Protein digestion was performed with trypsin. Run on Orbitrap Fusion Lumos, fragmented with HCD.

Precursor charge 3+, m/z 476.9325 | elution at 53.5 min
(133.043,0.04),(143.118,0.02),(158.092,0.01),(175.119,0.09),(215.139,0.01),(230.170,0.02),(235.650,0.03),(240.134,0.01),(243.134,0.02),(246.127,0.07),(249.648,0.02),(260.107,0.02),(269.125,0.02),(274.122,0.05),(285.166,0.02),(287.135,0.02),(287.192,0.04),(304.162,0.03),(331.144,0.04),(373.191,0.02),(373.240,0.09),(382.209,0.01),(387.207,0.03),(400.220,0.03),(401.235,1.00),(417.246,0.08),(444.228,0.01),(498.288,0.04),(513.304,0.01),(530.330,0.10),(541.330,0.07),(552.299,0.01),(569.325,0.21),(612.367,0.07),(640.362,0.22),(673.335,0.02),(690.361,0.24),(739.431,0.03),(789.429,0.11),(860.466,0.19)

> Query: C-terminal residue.
Residue: arginine (R).

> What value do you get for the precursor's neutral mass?
1427.776 Da, from (m/z − 1.00728) × 3.

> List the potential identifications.
(+229.16)-GNPAAVC(+57.02)LLER
ID confidence: 99%

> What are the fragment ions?
133.043 [C(cam) immonium]; 158.092 [y1-NH3+]; 175.119 [y1+]; 215.139 [LE-CO internal]; 230.170 [intact tag]; 240.134 [PAA internal]; 243.134 [LE internal]; 246.127 [C(+57.02)L-CO internal]; 260.107 [VC(+57.02) internal]; 274.122 [C(+57.02)L internal]; 287.135 [y2-NH3+]; 287.192 [b1+]; 304.162 [y2+]; 331.144 [AVC(+57.02) internal]; 373.191 [VC(+57.02)L internal]; 373.240 [a2+]; 387.207 [C(+57.02)LL internal]; 400.220 [y3-NH3+]; 401.235 [b2+]; 417.246 [y3+]; 444.228 [AVC(+57.02)L internal]; 498.288 [b3+]; 513.304 [y4-NH3+]; 530.330 [y4+]; 541.330 [a4+]; 552.299 [b4-NH3+]; 569.325 [b4+]; 612.367 [a5+]; 640.362 [b5+]; 673.335 [y5-NH3+]; 690.361 [y5+]; 739.431 [b6+]; 789.429 [y6+]; 860.466 [y7+]